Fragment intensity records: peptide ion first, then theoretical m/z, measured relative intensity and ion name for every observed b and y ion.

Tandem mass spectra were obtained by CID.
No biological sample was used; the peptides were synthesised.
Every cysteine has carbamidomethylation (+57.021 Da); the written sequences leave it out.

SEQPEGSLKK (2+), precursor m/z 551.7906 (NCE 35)
(217.082 10) [b2];
(275.208 2) [y2];
(331.198 1) [y6^2];
(345.140 9) [b3];
(379.724 1) [y7^2];
(388.292 2) [y3];
(442.193 2) [b4];
(443.753 12) [y8^2];
(475.324 4) [y4];
(478.738 2) [b9^2];
(508.275 3) [y9^2];
(532.345 11) [y5];
(571.236 3) [b5];
(628.257 1) [b6];
(661.388 3) [y6];
(715.289 1) [b7];
(758.441 100) [y7];
(828.373 4) [b8];
(886.499 9) [y8];
(956.468 5) [b9]

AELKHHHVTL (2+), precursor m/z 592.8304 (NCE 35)
(201.087 8) [b2];
(233.150 8) [y2];
(314.171 3) [b3];
(332.218 4) [y3];
(427.225 17) [b7^2];
(436.248 2) [y7^2];
(442.266 5) [b4];
(469.277 23) [y4];
(476.759 100) [b8^2];
(492.791 45) [y8^2];
(527.283 39) [b9^2];
(579.325 4) [b5];
(606.336 13) [y5];
(716.384 19) [b6];
(743.395 23) [y6];
(853.443 13) [b7];
(871.490 3) [y7];
(952.511 6) [b8];
(984.574 2) [y8];
(1113.616 1) [y9]

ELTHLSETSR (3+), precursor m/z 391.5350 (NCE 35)
(175.119 7) [y1];
(182.103 14) [y3^2];
(243.134 3) [b2];
(246.624 13) [y4^2];
(262.151 29) [y2];
(290.140 17) [y5^2];
(344.182 2) [b3];
(346.682 11) [y6^2];
(363.199 100) [y3];
(405.703 1) [b7^2];
(415.212 16) [y7^2];
(465.736 27) [y8^2];
(492.241 73) [y4];
(499.743 1) [b9^2];
(522.278 3) [y9^2];
(579.273 4) [y5];
(681.357 1) [b6];
(810.399 1) [b7];
(829.416 1) [y7];
(930.464 1) [y8]

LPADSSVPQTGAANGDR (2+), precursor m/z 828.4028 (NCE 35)
(282.181 1) [b3];
(290.146 1) [y2];
(347.167 1) [y3];
(381.180 1) [y8^2];
(397.208 4) [b4];
(445.210 1) [y9^2];
(461.210 1) [y4];
(484.240 2) [b5];
(493.736 1) [y10^2];
(532.247 3) [y5];
(543.270 1) [y11^2];
(571.272 1) [b6];
(603.284 1) [y6];
(630.302 1) [y13^2];
(660.306 5) [y7];
(670.341 17) [b7];
(723.334 1) [y15^2];
(761.354 4) [y8];
(767.393 1) [b8];
(771.861 6) [y16^2];
(889.412 1) [y9];
(895.452 1) [b9];
(986.465 100) [y10];
(996.500 1) [b10];
(1053.521 1) [b11];
(1085.533 6) [y11];
(1124.558 1) [b12];
(1172.565 4) [y12];
(1195.595 1) [b13];
(1259.597 4) [y13];
(1309.638 1) [b14];
(1366.660 1) [b15];
(1374.624 2) [y14];
(1445.661 1) [y15];
(1481.687 1) [b16]

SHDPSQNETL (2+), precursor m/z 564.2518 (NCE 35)
(225.098 2) [b2];
(233.150 19) [y2];
(326.638 1) [b6^2];
(340.125 4) [b3];
(362.192 3) [y3];
(383.659 1) [b7^2];
(437.178 1) [b4];
(448.181 5) [b8^2];
(476.235 18) [y4];
(498.704 100) [b9^2];
(520.736 1) [y9^2];
(524.210 6) [b5];
(604.294 3) [y5];
(652.269 16) [b6];
(691.326 1) [y6];
(766.311 8) [b7];
(788.378 4) [y7];
(895.354 37) [b8];
(903.405 2) [y8];
(996.402 11) [b9];
(1040.464 1) [y9]

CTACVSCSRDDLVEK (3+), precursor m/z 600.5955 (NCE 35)
(188.116 1) [y3^2];
(262.086 6) [b2];
(276.155 3) [y2];
(302.171 1) [y5^2];
(333.123 5) [b3];
(375.224 1) [y3];
(481.251 2) [y8^2];
(488.308 5) [y4];
(493.153 2) [b4];
(541.712 1) [b9^2];
(561.266 5) [y9^2];
(592.222 8) [b5];
(603.335 1) [y5];
(604.782 3) [y10^2];
(654.317 23) [y11^2];
(656.739 3) [b11^2];
(713.281 2) [b12^2];
(718.362 1) [y6];
(734.332 48) [y12^2];
(762.816 1) [b13^2];
(769.851 100) [y13^2];
(820.374 12) [y14^2];
(827.337 3) [b14^2];
(839.284 1) [b7];
(874.463 1) [y7];
(926.316 1) [b8];
(961.495 1) [y8];
(1082.418 1) [b9];
(1121.526 1) [y9];
(1208.558 1) [y10];
(1307.626 1) [y11];
(1425.556 1) [b12]

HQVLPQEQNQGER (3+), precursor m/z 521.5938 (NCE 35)
(175.119 5) [y1];
(181.095 1) [y3^2];
(239.642 1) [b4^2];
(245.124 1) [y4^2];
(266.125 1) [b2];
(288.169 2) [b5^2];
(302.146 5) [y5^2];
(304.162 3) [y2];
(352.198 18) [b6^2];
(361.183 24) [y3];
(365.193 4) [b3];
(366.175 13) [y6^2];
(416.719 40) [b7^2];
(430.696 14) [y7^2];
(478.277 100) [b4];
(480.749 21) [b8^2];
(489.242 14) [y4];
(494.726 1) [y8^2];
(537.770 8) [b9^2];
(543.252 35) [y9^2];
(575.330 3) [b5];
(599.794 2) [y10^2];
(601.799 32) [b10^2];
(603.284 47) [y5];
(630.310 4) [b11^2];
(649.328 1) [y11^2];
(694.831 19) [b12^2];
(703.389 23) [b6];
(713.358 2) [y12^2];
(731.343 24) [y6];
(832.431 9) [b7];
(860.386 17) [y7];
(960.490 4) [b8];
(988.444 1) [y8];
(1074.533 1) [b9];
(1085.497 1) [y9]

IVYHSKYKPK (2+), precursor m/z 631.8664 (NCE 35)
(213.160 6) [b2];
(244.166 30) [y2];
(332.213 4) [y5^2];
(372.261 6) [y3];
(376.223 3) [b3];
(444.259 18) [y7^2];
(446.240 3) [b7^2];
(510.287 16) [b8^2];
(513.282 21) [b4];
(525.790 100) [y8^2];
(535.324 28) [y4];
(558.814 16) [b9^2];
(575.324 33) [y9^2];
(600.314 53) [b5];
(663.419 13) [y5];
(728.409 23) [b6];
(750.451 40) [y6];
(887.510 28) [y7];
(891.472 24) [b7];
(1019.567 69) [b8];
(1050.573 28) [y8];
(1116.620 7) [b9];
(1149.641 1) [y9]

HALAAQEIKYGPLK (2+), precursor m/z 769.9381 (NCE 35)
(260.197 2) [y2];
(322.187 13) [b3];
(357.250 12) [y3];
(361.185 5) [b7^2];
(393.224 24) [b4];
(409.760 4) [y7^2];
(414.271 28) [y4];
(417.727 3) [b8^2];
(464.262 17) [b5];
(474.282 2) [y8^2];
(538.311 4) [y9^2];
(563.306 3) [b10^2];
(573.830 8) [y10^2];
(577.334 40) [y5];
(592.320 24) [b6];
(609.348 12) [y11^2];
(640.343 19) [b12^2];
(665.890 53) [y12^2];
(696.885 16) [b13^2];
(701.409 28) [y13^2];
(705.429 100) [y6];
(721.363 38) [b7];
(818.513 35) [y7];
(834.447 45) [b8];
(947.556 33) [y8];
(962.542 24) [b9];
(1075.615 35) [y9];
(1125.605 30) [b10];
(1146.652 52) [y10];
(1182.627 12) [b11];
(1217.689 62) [y11];
(1279.679 1) [b12];
(1330.773 70) [y12];
(1392.763 5) [b13];
(1401.810 10) [y13]